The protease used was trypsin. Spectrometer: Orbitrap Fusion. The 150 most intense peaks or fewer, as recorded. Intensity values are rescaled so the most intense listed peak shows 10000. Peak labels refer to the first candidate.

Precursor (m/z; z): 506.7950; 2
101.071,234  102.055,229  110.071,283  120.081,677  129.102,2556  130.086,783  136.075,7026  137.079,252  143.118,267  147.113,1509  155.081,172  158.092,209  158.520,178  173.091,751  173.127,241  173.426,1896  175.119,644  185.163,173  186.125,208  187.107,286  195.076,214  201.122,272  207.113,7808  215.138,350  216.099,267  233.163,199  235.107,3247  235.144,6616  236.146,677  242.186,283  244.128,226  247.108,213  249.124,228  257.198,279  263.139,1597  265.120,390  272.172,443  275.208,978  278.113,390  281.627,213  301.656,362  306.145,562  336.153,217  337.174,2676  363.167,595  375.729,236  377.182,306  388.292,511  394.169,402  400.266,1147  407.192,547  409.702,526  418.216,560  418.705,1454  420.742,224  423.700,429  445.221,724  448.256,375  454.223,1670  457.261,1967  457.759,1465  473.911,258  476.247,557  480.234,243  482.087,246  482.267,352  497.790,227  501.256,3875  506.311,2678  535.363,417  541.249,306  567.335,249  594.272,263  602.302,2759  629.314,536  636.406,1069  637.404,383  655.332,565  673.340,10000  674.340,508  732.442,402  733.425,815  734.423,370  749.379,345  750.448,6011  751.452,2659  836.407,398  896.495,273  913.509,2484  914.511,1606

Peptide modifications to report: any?
Nope.

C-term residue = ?
Lysine [K].

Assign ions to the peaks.
y_1 = 147.113, y_2 = 275.208, y_3 = 388.292, y_4 = 535.363, y_5 = 636.406, y_6 = 750.448, y_6^2 = 375.729, y_7 = 913.509, y_7^2 = 457.261, b_2 = 263.139, b_3 = 377.182, y_1-H2O = 129.102, y_1-NH3 = 130.086, y_2-H2O = 257.198, y_6-H2O = 732.442, y_6-NH3 = 733.425, y_7-NH3 = 896.495, y_7-H2O^2 = 448.256, a_2 = 235.144, parent-H2O^2 = 497.790, int NTF = 363.167, int NTFI = 476.247, F immonium = 120.081, Y immonium = 136.075, Y immonium isotope = 137.079, a_2 isotope = 236.146, y_7^2 isotope = 457.759, y_5 isotope = 637.404, y_6-NH3 isotope = 734.423, y_6 isotope = 751.452, y_7 isotope = 914.511

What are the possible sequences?
VYNTFIKK
Confidence in the match: very strong, 99%
Competing matches: none found